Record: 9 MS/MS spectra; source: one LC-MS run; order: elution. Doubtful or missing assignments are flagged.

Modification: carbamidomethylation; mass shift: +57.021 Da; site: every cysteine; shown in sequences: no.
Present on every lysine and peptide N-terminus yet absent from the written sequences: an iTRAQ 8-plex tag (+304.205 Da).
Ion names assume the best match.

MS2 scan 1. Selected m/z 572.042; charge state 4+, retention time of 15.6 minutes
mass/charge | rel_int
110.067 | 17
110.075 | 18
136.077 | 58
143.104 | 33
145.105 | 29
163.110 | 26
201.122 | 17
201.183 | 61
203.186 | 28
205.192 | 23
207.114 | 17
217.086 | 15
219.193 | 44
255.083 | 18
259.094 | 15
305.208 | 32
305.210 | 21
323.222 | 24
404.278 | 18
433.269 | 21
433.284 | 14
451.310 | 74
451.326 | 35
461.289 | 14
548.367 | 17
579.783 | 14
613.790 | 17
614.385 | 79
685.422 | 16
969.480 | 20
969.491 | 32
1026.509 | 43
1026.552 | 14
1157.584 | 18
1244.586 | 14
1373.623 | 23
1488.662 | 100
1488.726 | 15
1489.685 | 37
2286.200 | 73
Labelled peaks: 451.326 -> y1 +K; 614.385 -> y2 +Y; 1244.586 -> y8; 613.790 -> y8-18^2; 136.077 -> imm(Y)
Ranked matches:
* EVFSCLDTSDPDYK as its M+1 isotope [uncertain]
Observed mass: 2284.139 Da (M+1 peak)

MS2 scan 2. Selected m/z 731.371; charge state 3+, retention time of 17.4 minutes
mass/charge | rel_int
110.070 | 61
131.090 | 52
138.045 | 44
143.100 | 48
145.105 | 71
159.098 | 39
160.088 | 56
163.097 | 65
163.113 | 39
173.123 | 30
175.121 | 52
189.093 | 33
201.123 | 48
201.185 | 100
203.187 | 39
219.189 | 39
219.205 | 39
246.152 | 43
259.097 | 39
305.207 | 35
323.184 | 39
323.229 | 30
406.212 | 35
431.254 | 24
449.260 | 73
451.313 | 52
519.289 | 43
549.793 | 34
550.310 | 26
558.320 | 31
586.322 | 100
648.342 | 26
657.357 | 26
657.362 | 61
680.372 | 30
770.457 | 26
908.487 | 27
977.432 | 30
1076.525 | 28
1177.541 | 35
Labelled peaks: 175.121 -> y1 +R; 160.088 -> y3^2 +GS; 406.212 -> y4 +S; 519.289 -> y5 +I; 648.342 -> y6 +E; 1076.525 -> y10; 449.260 -> b2 +SG; 586.322 -> b3 +H; 657.362 -> b4 +A; 770.457 -> b5 +L; 431.254 -> b2-18; 549.793 -> b9-18^2; 558.320 -> a3; 110.070 -> imm(H)
Ranked matches:
* SGHALSSATVEAEEISGSR [secure]
Mods: only the fixed ones | Monoisotopic mass: 2191.1024 Da | Share of listed intensity explained: 37% | Backbone bonds with an ion: 10 of 18 | Observed mass: 2191.091 Da

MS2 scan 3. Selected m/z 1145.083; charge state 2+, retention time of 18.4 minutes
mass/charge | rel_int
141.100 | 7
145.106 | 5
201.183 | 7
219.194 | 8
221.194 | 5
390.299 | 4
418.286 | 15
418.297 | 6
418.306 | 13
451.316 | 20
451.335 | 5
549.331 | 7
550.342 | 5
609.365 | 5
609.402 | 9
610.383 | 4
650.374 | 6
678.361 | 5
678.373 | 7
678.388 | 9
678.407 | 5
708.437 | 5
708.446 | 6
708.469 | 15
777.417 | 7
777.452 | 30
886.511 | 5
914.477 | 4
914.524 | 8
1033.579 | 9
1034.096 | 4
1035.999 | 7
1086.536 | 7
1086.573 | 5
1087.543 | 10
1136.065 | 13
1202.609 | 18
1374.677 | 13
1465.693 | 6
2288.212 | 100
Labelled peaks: 451.316 -> y1 +K; 708.446 -> y4 +VGT; 1202.609 -> y8; 1374.677 -> y10 +GD; 418.297 -> b1 +L; 549.331 -> b2 +M; 678.373 -> b3 +E; 777.452 -> b4 +V; 914.524 -> b5 +H; 1086.573 -> b7 +GD; 1465.693 -> b10 +YSE; 390.299 -> a1; 650.374 -> a3; 886.511 -> a5; 1136.065 -> p-17^2
Ranked matches:
* LMEVHGDYSEDVGTK as its M+1 isotope [secure]
Mods: only the fixed ones | Monoisotopic mass: 2287.1616 Da | Share of listed intensity explained: 36% | Backbone bonds with an ion: 9 of 14 | Protein: Small ribosomal subunit protein eS1 (Ahy_A05g024953, A0A444Z7M9) | Protein positions: 228-242 | Observed mass: 2288.151 Da (M+1 peak)

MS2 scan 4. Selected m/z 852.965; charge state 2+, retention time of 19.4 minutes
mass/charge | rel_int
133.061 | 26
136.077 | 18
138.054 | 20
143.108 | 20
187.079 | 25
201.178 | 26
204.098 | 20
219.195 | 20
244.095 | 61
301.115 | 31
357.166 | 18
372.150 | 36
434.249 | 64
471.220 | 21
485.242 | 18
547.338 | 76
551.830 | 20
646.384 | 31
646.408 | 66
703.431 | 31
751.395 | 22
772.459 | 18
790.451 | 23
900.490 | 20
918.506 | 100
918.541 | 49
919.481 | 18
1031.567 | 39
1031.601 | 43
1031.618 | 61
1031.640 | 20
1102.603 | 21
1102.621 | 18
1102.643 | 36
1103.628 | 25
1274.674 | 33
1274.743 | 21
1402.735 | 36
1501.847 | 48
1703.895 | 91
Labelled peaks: 133.061 -> y1 +N; 204.098 -> y2 +A; 434.249 -> b1 +E; 547.338 -> b2 +L; 646.408 -> b3 +V; 703.431 -> b4 +G; 790.451 -> b5 +S; 918.506 -> b6 +Q; 1031.601 -> b7 +I; 1102.643 -> b8 +A; 1274.674 -> b10 +GD; 1402.735 -> b11 +Q; 772.459 -> b5-18; 301.115 -> internal-GDQ; 372.150 -> internal-AGDQ
Ranked matches:
* ELVGSQIAGDQVAN [secure]
Mods: only the fixed ones | Monoisotopic mass: 1703.8997 Da | Share of listed intensity explained: 46% | Backbone bonds with an ion: 12 of 13 | Observed mass: 1703.915 Da | Cleavage: one end was not made by the enzyme

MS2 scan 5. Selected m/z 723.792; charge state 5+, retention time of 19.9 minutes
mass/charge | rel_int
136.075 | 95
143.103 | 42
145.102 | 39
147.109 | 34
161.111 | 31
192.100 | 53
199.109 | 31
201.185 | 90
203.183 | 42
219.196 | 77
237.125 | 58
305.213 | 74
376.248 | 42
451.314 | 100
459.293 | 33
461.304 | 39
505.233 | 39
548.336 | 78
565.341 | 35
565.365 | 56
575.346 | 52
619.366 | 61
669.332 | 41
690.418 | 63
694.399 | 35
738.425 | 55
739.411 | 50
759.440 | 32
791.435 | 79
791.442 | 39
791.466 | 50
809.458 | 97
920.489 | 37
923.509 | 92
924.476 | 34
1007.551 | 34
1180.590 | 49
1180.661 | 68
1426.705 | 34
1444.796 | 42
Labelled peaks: 451.314 -> y1 +K; 565.365 -> y2 +N; 694.399 -> y3 +E; 791.466 -> y4 +P; 920.489 -> y5 +E; 376.248 -> b1 +A; 548.336 -> b3 +TA; 619.366 -> b4 +A; 690.418 -> b5 +A; 459.293 -> b2-18; 759.440 -> b6-18; 305.213 -> cleaved tag
Ranked matches:
* ATAAASTEVEIKPSETSAIASAEPENK [probable]
Mods: only the fixed ones | Monoisotopic mass: 3613.9455 Da | Share of listed intensity explained: 31% | Backbone bonds with an ion: 9 of 26 | Protein: HMA domain-containing protein (Ahy_A02g008414, A0A445EEB0) | Protein positions: 87-113 | Observed mass: 3613.924 Da | Cleavage: one end was not made by the enzyme

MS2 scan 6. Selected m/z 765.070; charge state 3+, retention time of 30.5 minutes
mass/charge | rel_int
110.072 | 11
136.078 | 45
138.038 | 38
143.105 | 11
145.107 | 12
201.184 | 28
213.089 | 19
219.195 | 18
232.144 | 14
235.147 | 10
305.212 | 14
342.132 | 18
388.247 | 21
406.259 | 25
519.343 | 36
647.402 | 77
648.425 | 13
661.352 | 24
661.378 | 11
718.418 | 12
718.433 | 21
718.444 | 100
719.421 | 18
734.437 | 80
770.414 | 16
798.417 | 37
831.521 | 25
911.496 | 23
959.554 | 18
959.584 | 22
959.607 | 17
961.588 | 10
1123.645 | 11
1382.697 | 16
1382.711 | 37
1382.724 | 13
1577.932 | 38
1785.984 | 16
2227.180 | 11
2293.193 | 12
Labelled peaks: 232.144 -> y2 +GR; 1382.711 -> y12; 661.352 -> b3 +NQN; 798.417 -> b4 +H; 911.496 -> b5 +L; 2293.193 -> p; 110.072 -> imm(H); 305.212 -> cleaved tag
Ranked matches:
* NQNHLPPTLVDLNWN(+0.98)GR [outside chance]
Observed mass: 2292.188 Da

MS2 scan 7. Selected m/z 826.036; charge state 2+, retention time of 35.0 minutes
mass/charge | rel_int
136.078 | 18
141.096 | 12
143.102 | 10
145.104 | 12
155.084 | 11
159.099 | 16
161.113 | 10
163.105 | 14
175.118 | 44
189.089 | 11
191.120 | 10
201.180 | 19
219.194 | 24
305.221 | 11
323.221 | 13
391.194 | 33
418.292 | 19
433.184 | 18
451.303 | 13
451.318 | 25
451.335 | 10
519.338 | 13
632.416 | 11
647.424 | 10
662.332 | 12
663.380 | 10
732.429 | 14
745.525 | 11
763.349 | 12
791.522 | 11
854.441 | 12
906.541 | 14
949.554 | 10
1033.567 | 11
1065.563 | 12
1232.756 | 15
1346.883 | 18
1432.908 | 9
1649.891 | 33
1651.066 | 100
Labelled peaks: 451.318 -> y1 +K; 791.522 -> y4 +NLL; 906.541 -> y5 +N(+0.98); 418.292 -> b1 +L; 519.338 -> b2 +T; 632.416 -> b3 +I; 745.525 -> b4 +I
Ranked matches:
* LTIIN(+0.98)NLLK [uncertain]
* LTIINNLLK as its M+1 isotope [outside chance]
Observed mass: 1650.057 Da

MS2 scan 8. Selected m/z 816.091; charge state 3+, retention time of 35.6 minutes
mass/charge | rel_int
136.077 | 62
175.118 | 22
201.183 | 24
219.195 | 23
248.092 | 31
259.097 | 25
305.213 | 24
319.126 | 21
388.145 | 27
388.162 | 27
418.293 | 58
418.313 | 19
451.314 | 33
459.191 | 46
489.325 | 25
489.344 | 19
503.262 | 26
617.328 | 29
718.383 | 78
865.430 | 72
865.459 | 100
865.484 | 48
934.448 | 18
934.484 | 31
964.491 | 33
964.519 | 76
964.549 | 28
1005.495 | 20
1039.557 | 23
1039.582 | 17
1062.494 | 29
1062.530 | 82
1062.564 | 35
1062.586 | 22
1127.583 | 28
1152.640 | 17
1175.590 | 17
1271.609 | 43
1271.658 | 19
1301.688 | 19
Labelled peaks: 175.118 -> y1 +R; 617.328 -> y5; 718.383 -> y6 +T; 865.459 -> y7 +F; 964.519 -> y8 +V; 1127.583 -> y9 +Y; 1271.658 -> y11 +GS; 418.293 -> b1 +I; 489.325 -> b2 +A; 934.484 -> b6; 1062.530 -> b8 +AG; 1301.688 -> b11-18; 136.077 -> imm(Y); 305.213 -> cleaved tag
Ranked matches:
* IANDTN(+0.98)AGLGSYVFTNSIQR [uncertain]
* IAN(+0.98)DTNAGLGSYVFTNSIQR [outside chance]
Protein: Succinate-semialdehyde dehydrogenase (Ahy_A07g035935, A0A445CEU3) | Protein positions: 459-478 | Observed mass: 2445.251 Da

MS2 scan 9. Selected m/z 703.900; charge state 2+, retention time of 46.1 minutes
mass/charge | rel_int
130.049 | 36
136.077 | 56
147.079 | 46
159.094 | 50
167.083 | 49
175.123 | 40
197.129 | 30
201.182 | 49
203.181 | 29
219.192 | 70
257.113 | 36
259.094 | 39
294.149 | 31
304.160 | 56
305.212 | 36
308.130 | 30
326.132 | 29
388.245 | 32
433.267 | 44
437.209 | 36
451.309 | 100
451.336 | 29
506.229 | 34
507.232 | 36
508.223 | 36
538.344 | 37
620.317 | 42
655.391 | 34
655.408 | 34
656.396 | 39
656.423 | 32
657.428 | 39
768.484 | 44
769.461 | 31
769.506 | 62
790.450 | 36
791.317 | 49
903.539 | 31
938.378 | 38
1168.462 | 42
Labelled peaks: none
Ranked matches: no peptide assigned
Observed mass: 1405.785 Da

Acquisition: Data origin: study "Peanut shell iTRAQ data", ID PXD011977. The sample material stems from Arachis hypogaea. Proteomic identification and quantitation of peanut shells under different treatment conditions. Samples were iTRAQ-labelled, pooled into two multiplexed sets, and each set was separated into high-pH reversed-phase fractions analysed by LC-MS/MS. Sample details: run type: fraction series; material: shell; extract: high-pH reversed-phase peptide fraction; itraq channels: mixed treatment conditions. enzyme=trypsin. The measurements were made on TripleTOF 5600.